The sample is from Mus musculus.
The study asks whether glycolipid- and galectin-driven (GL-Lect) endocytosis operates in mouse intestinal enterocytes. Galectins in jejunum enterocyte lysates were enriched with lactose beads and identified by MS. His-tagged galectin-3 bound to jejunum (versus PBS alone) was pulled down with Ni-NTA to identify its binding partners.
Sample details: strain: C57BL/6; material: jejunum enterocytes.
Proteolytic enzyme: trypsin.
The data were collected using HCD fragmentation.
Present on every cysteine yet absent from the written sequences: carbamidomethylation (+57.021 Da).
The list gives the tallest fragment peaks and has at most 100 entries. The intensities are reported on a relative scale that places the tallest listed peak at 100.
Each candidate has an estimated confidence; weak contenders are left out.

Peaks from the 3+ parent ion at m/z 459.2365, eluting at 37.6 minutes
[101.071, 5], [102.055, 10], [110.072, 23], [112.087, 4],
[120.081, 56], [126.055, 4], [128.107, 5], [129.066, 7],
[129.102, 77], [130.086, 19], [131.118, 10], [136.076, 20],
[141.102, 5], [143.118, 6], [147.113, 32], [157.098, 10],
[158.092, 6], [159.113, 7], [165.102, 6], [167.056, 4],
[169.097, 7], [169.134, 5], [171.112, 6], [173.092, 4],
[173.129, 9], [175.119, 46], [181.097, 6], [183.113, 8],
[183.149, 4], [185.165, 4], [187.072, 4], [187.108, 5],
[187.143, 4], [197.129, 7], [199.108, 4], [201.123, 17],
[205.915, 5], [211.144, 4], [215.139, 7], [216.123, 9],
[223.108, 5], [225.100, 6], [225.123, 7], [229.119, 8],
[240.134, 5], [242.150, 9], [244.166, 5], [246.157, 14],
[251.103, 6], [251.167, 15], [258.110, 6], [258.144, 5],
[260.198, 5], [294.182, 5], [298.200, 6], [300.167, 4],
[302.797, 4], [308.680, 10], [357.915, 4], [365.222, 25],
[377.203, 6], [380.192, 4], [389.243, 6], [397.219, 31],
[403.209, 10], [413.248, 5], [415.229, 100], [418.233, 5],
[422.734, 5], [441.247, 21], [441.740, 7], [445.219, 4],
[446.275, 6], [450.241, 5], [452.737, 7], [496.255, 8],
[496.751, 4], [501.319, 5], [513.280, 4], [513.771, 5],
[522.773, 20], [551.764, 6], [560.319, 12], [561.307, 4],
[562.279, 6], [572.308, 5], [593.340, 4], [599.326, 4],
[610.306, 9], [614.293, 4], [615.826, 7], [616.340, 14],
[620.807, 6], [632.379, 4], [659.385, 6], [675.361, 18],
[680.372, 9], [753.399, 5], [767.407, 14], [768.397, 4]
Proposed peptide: GVVESHSSFGTLR
Posterior probability: 99%
Mods: none
Calculated monoisotopic mass: 1374.6892 Da
Mass error: -1.1 ppm
Cleavages seen: 8 of 12
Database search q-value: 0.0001
Protein match: Gasdermin-E (Gsdme, Q9Z2D3)
Residues: 107-119
Organism: Mus musculus
Labelled peaks: 102.055 -> immonium E | 110.072 -> immonium H | 112.087 -> immonium R-NH3 | 120.081 -> immonium F | 129.102 -> a2 | 157.098 -> b2 | 158.092 -> y1-NH3 | 175.119 -> y1 | 446.275 -> y4 | 452.737 -> y8²⁺ | 496.255 -> y9²⁺ | 551.764 -> y10-H2O²⁺ | 593.340 -> y5 | 610.306 -> y11²⁺ | 680.372 -> y6 | 767.407 -> y7